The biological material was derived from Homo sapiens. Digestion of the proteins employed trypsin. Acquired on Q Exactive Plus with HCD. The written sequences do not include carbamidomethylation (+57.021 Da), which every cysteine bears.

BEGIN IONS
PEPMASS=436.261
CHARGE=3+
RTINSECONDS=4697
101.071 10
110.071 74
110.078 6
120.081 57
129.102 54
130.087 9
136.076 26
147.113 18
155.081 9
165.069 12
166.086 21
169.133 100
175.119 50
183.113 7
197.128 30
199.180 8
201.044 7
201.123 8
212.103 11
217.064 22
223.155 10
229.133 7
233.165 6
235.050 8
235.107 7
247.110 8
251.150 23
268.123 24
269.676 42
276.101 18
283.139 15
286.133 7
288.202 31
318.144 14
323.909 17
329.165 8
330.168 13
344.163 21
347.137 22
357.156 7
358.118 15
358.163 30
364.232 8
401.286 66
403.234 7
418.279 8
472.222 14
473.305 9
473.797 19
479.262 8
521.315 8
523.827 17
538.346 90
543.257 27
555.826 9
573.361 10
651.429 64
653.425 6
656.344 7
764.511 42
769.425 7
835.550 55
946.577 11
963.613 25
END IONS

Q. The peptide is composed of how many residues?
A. Its length is 11 residues.

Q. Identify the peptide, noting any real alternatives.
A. PVM(+15.99)QALLHIIR, probability 99%

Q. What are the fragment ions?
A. imm Q 101.071, imm H 110.071, a2 169.133, y1 175.119, b2 197.128, internal LH-CO 223.155, internal VM(+15.99) 247.110, internal LH 251.150, y4 2+ 269.676, internal M(+15.99)Q 276.101, y2 288.202, b3 344.163, internal M(+15.99)QA 347.137, internal LLH 364.232, y3 401.286, y7 2+ 418.279, b4 472.222, y8-NH3 2+ 473.797, b5-CH4SO 479.262, y4-NH3 521.315, y9-CH4SO 2+ 523.827, y4 538.346, b5 543.257, y9 2+ 555.826, y5 651.429, b6 656.344, y6 764.511, b7 769.425, y7 835.550, y8-NH3 946.577, y8 963.613

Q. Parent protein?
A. Importin-7 (IPO7, O95373), residues 541 to 551.